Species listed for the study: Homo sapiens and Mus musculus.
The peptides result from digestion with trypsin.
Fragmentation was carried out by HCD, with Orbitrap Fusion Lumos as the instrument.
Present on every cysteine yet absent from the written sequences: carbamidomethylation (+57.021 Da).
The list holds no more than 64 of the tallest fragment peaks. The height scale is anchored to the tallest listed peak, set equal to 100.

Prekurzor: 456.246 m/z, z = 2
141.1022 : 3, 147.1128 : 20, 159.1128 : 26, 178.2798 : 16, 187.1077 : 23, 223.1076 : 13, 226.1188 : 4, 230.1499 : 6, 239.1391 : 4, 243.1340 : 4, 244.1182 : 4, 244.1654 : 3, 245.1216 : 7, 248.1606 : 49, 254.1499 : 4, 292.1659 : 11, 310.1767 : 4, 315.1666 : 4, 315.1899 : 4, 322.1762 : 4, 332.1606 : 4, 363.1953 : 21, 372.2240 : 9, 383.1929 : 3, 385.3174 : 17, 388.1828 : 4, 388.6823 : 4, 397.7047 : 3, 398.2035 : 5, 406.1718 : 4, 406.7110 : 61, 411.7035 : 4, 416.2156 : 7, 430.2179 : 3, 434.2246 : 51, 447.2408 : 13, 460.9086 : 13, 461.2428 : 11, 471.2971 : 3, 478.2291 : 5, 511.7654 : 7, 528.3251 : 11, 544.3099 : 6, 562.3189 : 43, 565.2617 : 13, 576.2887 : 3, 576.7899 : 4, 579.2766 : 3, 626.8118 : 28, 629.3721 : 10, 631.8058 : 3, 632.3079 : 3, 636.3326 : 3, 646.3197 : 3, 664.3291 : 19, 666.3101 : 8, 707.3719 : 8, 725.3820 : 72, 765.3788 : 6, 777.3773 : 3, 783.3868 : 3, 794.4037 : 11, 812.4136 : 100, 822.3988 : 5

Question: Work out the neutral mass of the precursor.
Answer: 910.477 Da, calculated as (m/z − 1.00728) × 2.

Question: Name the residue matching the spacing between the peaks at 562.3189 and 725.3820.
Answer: The spacing of 163.0631 matches tyrosine (Y), whose residue mass is 163.0633.

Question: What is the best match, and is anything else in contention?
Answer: VSYKGETK
Reliability: almost certain, 99%

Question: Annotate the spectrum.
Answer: y7+ = 812.4136, y6+ = 725.3820, y7++ = 406.7110, y4+ = 434.2246, y2+ = 248.1606, y5+ = 562.3189, a2+ = 159.1128, b2+ = 187.1077, y6++ = 363.1953, y1+ = 147.1128, b6+ = 664.3291, precursor-H2O++ = 447.2408, internal YK = 292.1659, y7-H2O+ = 794.4037, b4-NH3+ = 461.2428, y6-H2O+ = 707.3719, y4-H2O+ = 416.2156, y5-H2O+ = 544.3099, b7+ = 765.3788, y2-H2O+ = 230.1499, internal YKGE = 478.2291, b3-H2O+ = 332.1606, a3+ = 322.1762, internal KGE = 315.1666, b7++ = 383.1929, b6-H2O+ = 646.3197, y7-H2O++ = 397.7047, a6+ = 636.3326

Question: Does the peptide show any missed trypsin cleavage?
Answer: 1, namely after K4.

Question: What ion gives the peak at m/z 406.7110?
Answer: That peak, m/z 406.7110, is y7++: the last 7 residues (SYKGETK), charge 2+.

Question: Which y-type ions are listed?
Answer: y1, y2, y4, y5, y6 and y7.

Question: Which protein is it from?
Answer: Heat shock 70 kDa protein 1A (HSPA1A, P0DMV8, Homo sapiens), residues 105 to 112.